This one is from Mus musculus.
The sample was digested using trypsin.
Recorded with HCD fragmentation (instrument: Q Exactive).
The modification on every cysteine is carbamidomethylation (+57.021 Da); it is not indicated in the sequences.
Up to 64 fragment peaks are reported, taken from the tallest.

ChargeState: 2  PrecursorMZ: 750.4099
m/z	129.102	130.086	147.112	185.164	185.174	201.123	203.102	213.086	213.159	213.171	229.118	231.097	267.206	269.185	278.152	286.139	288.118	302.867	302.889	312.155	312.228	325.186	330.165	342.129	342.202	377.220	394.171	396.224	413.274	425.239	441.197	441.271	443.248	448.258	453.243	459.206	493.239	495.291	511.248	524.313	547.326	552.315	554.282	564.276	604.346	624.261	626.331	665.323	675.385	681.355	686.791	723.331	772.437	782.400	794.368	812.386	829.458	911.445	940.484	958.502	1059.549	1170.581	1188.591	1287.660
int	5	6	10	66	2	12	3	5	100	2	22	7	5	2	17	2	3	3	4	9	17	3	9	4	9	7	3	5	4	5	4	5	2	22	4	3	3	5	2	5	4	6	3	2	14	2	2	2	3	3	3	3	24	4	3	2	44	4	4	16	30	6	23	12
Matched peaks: 147.112: y1; 278.152: y2; 377.220: y3; 448.258: y4; 547.326: y5; 604.346: y6; 675.385: y7; 772.437: y8; 829.458: y9; 958.502: y10; 1059.549: y11; 1188.591: y12; 1287.660: y13; 213.159: b2; 312.228: b3; 441.271: b4; 129.102: y1-H2O; 130.086: y1-NH3; 940.484: y10-H2O; 1170.581: y12-H2O; 185.164: a2; 413.274: a4; 201.123: internal VE-CO; 203.102: internal ET-CO; 213.086: internal ET-H2O; 229.118: internal VE; 231.097: internal ET; 288.118: internal TEG; 312.155: internal VET-H2O; 325.186: internal PAGV; 330.165: internal VET; 342.202: internal LVE; 396.224: internal PAGVA; 443.248: internal LVET; 459.206: internal VETE; 495.291: internal PAGVAV
Peptide call: VLVETEGPAGVAVMK
ID confidence: 0.99
Could also be: nothing close
Modifications: none
Molecular formula: C66H114N16O21S
Calculated mass: 1498.8065 Da
Precursor mass error: -0.8 ppm
Explained intensity: 85%
Bond coverage: 13 of 14
Source protein: Enoyl-CoA delta isomerase 1, mitochondrial (Eci1, P42125)
Precursor neutral mass: 1498.805 Da